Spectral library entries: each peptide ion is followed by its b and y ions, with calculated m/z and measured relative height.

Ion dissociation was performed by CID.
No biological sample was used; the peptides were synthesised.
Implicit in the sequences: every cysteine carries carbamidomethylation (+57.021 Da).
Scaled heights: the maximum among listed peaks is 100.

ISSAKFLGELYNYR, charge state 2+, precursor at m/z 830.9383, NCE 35
288.155;0.8 <b3>
338.182;3.3 <y2>
359.193;2.8 <b4>
374.224;1.5 <b7^2>
452.225;7.0 <y3>
467.256;0.2 <b9^2>
487.287;8.0 <b5>
514.264;0.7 <y8^2>
605.329;1.2 <b11^2>
615.289;23.4 <y4>
634.356;24.2 <b6>
651.846;18.8 <y10^2>
687.364;10.3 <y11^2>
728.373;26.5 <y5>
730.880;21.6 <y12^2>
743.882;1.4 <b13^2>
747.440;37.8 <b7>
774.396;18.8 <y13^2>
804.461;11.9 <b8>
857.415;16.7 <y6>
914.437;91.9 <y7>
933.504;13.7 <b9>
1027.521;66.2 <y8>
1046.588;10.1 <b10>
1174.589;100.0 <y9>
1209.651;6.6 <b11>
1302.684;11.1 <y10>
1323.694;3.2 <b12>
1373.721;2.2 <y11>
1460.753;1.8 <y12>
1486.758;2.2 <b13>
1547.785;0.5 <y13>

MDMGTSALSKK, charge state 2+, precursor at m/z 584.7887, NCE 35
247.075;10.2 <b2>
273.684;0.2 <y5^2>
275.208;1.5 <y2>
317.200;0.5 <y6^2>
362.240;4.9 <y3>
367.724;1.5 <y7^2>
378.115;2.4 <b3>
396.235;2.2 <y8^2>
435.137;2.6 <b4>
461.755;100.0 <y9^2>
475.324;5.6 <y4>
511.736;0.2 <b10^2>
519.268;44.6 <y10^2>
536.184;2.8 <b5>
546.361;6.2 <y5>
623.216;1.7 <b6>
633.393;13.6 <y6>
694.253;1.9 <b7>
734.441;8.5 <y7>
791.462;34.5 <y8>
807.338;2.8 <b8>
894.370;1.1 <b9>
922.503;21.2 <y9>
1022.465;3.7 <b10>
1037.530;7.2 <y10>

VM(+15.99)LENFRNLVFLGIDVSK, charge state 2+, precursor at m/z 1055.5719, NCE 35
333.213;19.3 <y3>
360.195;0.9 <b3>
448.240;25.9 <y4>
489.238;1.9 <b4>
489.287;1.9 <y9^2>
561.324;5.4 <y5>
567.292;5.7 <b9^2>
602.850;3.1 <y11^2>
603.281;3.1 <b5>
616.826;4.1 <b10^2>
618.346;57.9 <y6>
690.361;7.1 <b11^2>
731.430;35.4 <y7>
746.903;7.0 <b12^2>
750.349;2.2 <b6>
754.435;3.0 <y13^2>
775.413;11.2 <b13^2>
811.457;31.8 <y14^2>
878.498;81.5 <y8>
889.469;13.6 <b15^2>
906.450;11.4 <b7>
932.520;19.1 <y16^2>
939.003;3.0 <b16^2>
977.567;18.8 <y9>
982.519;6.8 <b17^2>
1006.038;6.4 <y17^2>
1020.493;8.0 <b8>
1090.651;4.9 <y10>
1133.577;21.8 <b9>
1204.694;14.5 <y11>
1232.646;100.0 <b10>
1360.795;6.2 <y12>
1379.714;48.6 <b11>
1492.798;56.0 <b12>
1507.863;4.4 <y13>
1549.820;10.1 <b13>
1621.906;5.5 <y14>
1662.904;26.8 <b14>
1750.949;1.8 <y15>
1777.931;38.6 <b15>
1864.033;2.5 <y16>
1876.999;16.8 <b16>
1964.031;2.5 <b17>

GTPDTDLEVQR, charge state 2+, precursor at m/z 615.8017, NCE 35
175.119;0.1 <y1>
256.129;0.1 <b3>
303.178;1.1 <y2>
371.156;0.2 <b4>
380.203;0.1 <y6^2>
402.246;2.0 <y3>
472.204;0.8 <b5>
531.289;2.6 <y4>
536.767;100.0 <y9^2>
587.231;1.0 <b6>
587.291;1.0 <y10^2>
644.373;1.7 <y5>
700.315;1.2 <b7>
759.400;2.0 <y6>
829.357;1.0 <b8>
860.447;1.6 <y7>
928.426;1.1 <b9>
975.474;0.7 <y8>
1056.484;0.9 <b10>
1072.527;3.0 <y9>

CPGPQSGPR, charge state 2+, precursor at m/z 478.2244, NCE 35
175.119;9.9 <y1>
258.091;32.7 <b2>
272.172;23.1 <y2>
315.112;40.6 <b3>
321.172;13.8 <y6^2>
329.193;47.6 <y3>
349.683;59.1 <y7^2>
398.209;86.0 <y8^2>
412.165;15.8 <b4>
416.225;70.3 <y4>
540.224;12.5 <b5>
544.284;32.7 <y5>
627.255;9.8 <b6>
641.337;54.3 <y6>
684.277;4.9 <b7>
698.358;100.0 <y7>
781.330;3.3 <b8>
795.411;6.1 <y8>

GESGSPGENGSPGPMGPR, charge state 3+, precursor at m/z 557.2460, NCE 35
175.119;3.5 <y1>
187.071;6.1 <b2>
230.620;0.5 <y4^2>
272.172;4.5 <y2>
274.103;3.8 <b3>
279.147;3.5 <y5^2>
307.658;1.4 <y6^2>
329.193;14.3 <y3>
331.125;0.9 <b4>
356.184;100.0 <y7^2>
399.700;8.8 <y8^2>
418.157;16.8 <b5>
428.211;3.2 <y9^2>
460.234;11.2 <y4>
485.232;3.8 <y10^2>
515.210;5.1 <b6>
549.753;1.2 <y11^2>
557.286;0.4 <y5>
572.231;0.7 <b7>
578.264;4.1 <y12^2>
614.308;7.5 <y6>
626.791;12.7 <y13^2>
701.274;2.4 <b8>
711.361;70.5 <y7>
742.333;52.4 <y16^2>
798.393;0.8 <y8>
815.317;2.8 <b9>
855.414;0.9 <y9>
872.338;1.1 <b10>
959.370;13.2 <b11>

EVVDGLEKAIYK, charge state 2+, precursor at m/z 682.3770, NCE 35
229.118;9.5 <b2>
310.176;39.3 <y2>
328.187;2.2 <b3>
376.221;0.8 <y6^2>
423.260;9.1 <y3>
432.763;1.3 <y7^2>
435.732;0.6 <b8^2>
443.214;11.3 <b4>
461.274;74.5 <y8^2>
471.251;1.3 <b9^2>
494.297;19.3 <y4>
500.235;1.8 <b5>
518.787;28.3 <y9^2>
568.322;100.0 <y10^2>
609.324;1.0 <b11^2>
613.319;4.8 <b6>
617.856;22.2 <y11^2>
622.392;30.3 <y5>
742.362;7.4 <b7>
751.435;31.8 <y6>
864.519;9.7 <y7>
870.457;2.9 <b8>
921.540;82.6 <y8>
941.494;9.9 <b9>
1036.567;63.0 <y9>
1054.578;31.0 <b10>
1135.636;28.5 <y10>
1217.641;12.7 <b11>
1234.704;0.7 <y11>

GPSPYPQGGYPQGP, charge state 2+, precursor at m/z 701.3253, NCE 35
242.114;2.0 <b3>
301.151;0.8 <y3>
339.166;1.7 <b4>
398.203;48.4 <y4>
502.230;72.4 <b5>
561.267;10.2 <y5>
599.282;3.4 <b6>
618.288;5.7 <y6>
675.310;17.1 <y7>
727.341;14.9 <b7>
784.362;5.6 <b8>
803.368;1.5 <y8>
841.384;9.4 <b9>
900.421;100.0 <y9>
1004.447;66.8 <b10>
1063.484;0.9 <y10>
1101.500;1.1 <b11>
1160.537;3.7 <y11>
1229.559;17.7 <b12>
1247.569;0.1 <y12>
1286.580;5.5 <b13>

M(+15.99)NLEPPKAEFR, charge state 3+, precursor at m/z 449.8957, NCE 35
175.119;0.8 <y1>
226.119;0.4 <y3^2>
262.086;11.2 <b2>
322.187;12.7 <y2>
325.685;1.4 <y5^2>
374.211;2.7 <y6^2>
375.170;10.2 <b3>
413.710;17.5 <b7^2>
422.737;100.0 <y7^2>
451.230;0.1 <y3>
487.259;22.3 <y8^2>
504.212;12.4 <b4>
513.750;2.9 <b9^2>
522.267;4.6 <y4>
543.801;42.9 <y9^2>
600.822;17.3 <y10^2>
601.265;17.3 <b5>
650.362;0.3 <y5>
698.318;0.5 <b6>
747.415;0.6 <y6>
826.413;0.1 <b7>
844.468;1.2 <y7>
897.450;0.1 <b8>
973.510;0.1 <y8>
1026.492;0.1 <b9>

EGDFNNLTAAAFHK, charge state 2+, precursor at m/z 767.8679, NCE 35
284.172;9.3 <y2>
302.098;1.7 <b3>
373.203;0.7 <y7^2>
431.240;21.5 <y3>
449.167;1.6 <b4>
486.767;1.8 <y9^2>
502.277;31.8 <y4>
543.788;6.1 <y10^2>
563.210;4.5 <b5>
573.314;31.1 <y5>
617.322;34.4 <y11^2>
644.352;41.4 <y6>
674.836;12.9 <y12^2>
677.253;9.5 <b6>
694.815;8.8 <b13^2>
703.347;18.7 <y13^2>
745.399;100.0 <y7>
790.337;4.1 <b7>
858.483;40.6 <y8>
891.384;4.5 <b8>
962.421;6.5 <b9>
972.526;28.7 <y9>
1033.458;8.1 <b10>
1086.569;34.3 <y10>
1104.496;7.8 <b11>
1233.637;7.1 <y11>
1251.564;5.2 <b12>
1348.664;0.3 <y12>
1388.623;9.7 <b13>
1405.686;0.3 <y13>

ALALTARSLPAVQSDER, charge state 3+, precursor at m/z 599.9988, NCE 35
175.119;0.1 <y1>
185.128;3.4 <b2>
256.166;6.0 <b3>
304.162;9.1 <y2>
317.643;1.8 <y5^2>
349.221;1.2 <b7^2>
367.177;4.3 <y6^2>
369.250;4.6 <b4>
392.737;8.2 <b8^2>
419.188;5.7 <y3>
449.279;44.0 <b9^2>
451.222;100.0 <y8^2>
470.297;3.9 <b5>
497.806;5.7 <b10^2>
506.221;18.6 <y4>
507.764;3.9 <y9^2>
533.324;11.6 <b11^2>
541.334;1.4 <b6>
551.280;1.9 <y10^2>
582.859;25.1 <b12^2>
629.331;2.9 <y11^2>
634.279;23.3 <y5>
646.888;10.3 <b13^2>
664.849;11.2 <y12^2>
690.404;8.0 <b14^2>
697.436;2.5 <b7>
715.373;15.6 <y13^2>
733.348;8.5 <y6>
747.917;3.9 <b15^2>
771.915;14.0 <y14^2>
784.468;14.2 <b8>
804.385;5.0 <y7>
807.434;52.4 <y15^2>
812.439;1.0 <b16^2>
863.976;0.5 <y16^2>
897.552;50.4 <b9>
901.437;82.8 <y8>
1065.641;3.3 <b11>
1101.553;0.3 <y10>
1164.710;1.4 <b12>

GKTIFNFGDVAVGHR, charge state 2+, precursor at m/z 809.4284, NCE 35
287.171;6.3 <b3>
312.178;3.2 <y2>
369.199;28.0 <y3>
377.204;1.2 <y7^2>
400.255;11.5 <b4>
433.232;1.2 <b8^2>
468.268;19.2 <y4>
479.249;3.5 <y9^2>
490.745;4.9 <b9^2>
536.270;4.2 <y10^2>
539.305;28.8 <y5>
540.280;12.2 <b10^2>
547.324;37.4 <b5>
609.804;11.0 <y11^2>
625.332;4.2 <b12^2>
638.373;100.0 <y6>
661.367;15.7 <b6>
666.346;13.6 <y12^2>
716.870;20.5 <y13^2>
722.373;7.9 <b14^2>
753.400;24.2 <y7>
780.918;9.8 <y14^2>
865.457;5.1 <b8>
957.490;50.7 <y9>
980.484;34.4 <b9>
1071.533;66.5 <y10>
1079.552;12.3 <b10>
1150.589;12.1 <b11>
1218.601;73.7 <y11>
1249.658;21.5 <b12>
1306.679;2.5 <b13>
1331.686;14.9 <y12>
1432.733;5.2 <y13>
1443.738;17.3 <b14>

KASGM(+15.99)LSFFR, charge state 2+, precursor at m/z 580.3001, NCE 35
175.119;6.4 <y1>
200.139;9.7 <b2>
246.118;0.9 <b5^2>
287.171;2.3 <b3>
322.187;9.3 <y2>
344.193;3.2 <b4>
346.176;1.0 <b7^2>
408.707;6.6 <y6^2>
419.710;1.2 <b8^2>
437.218;1.0 <y7^2>
469.256;14.6 <y3>
480.734;2.2 <y8^2>
491.228;2.8 <b5>
493.244;1.3 <b9^2>
516.253;8.4 <y9^2>
556.288;34.7 <y4>
604.312;6.0 <b6>
669.372;22.2 <y5>
691.344;4.2 <b7>
816.407;6.7 <y6>
838.413;8.6 <b8>
873.429;18.6 <y7>
960.461;84.8 <y8>
985.481;10.0 <b9>
1031.498;100.0 <y9>

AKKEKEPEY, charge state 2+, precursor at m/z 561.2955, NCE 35
182.081;57.6 <y1>
200.139;0.1 <b2>
229.142;4.8 <b4^2>
293.190;0.9 <b5^2>
311.124;0.6 <y2>
328.234;0.1 <b3>
397.682;0.1 <y6^2>
408.177;2.1 <y3>
457.277;18.4 <b4>
461.729;42.1 <y7^2>
470.759;78.9 <b8^2>
525.777;1.2 <y8^2>
537.219;0.2 <y4>
585.372;2.9 <b5>
665.314;0.2 <y5>
714.414;5.1 <b6>
794.357;0.3 <y6>
811.467;1.7 <b7>
922.452;100.0 <y7>
940.510;77.9 <b8>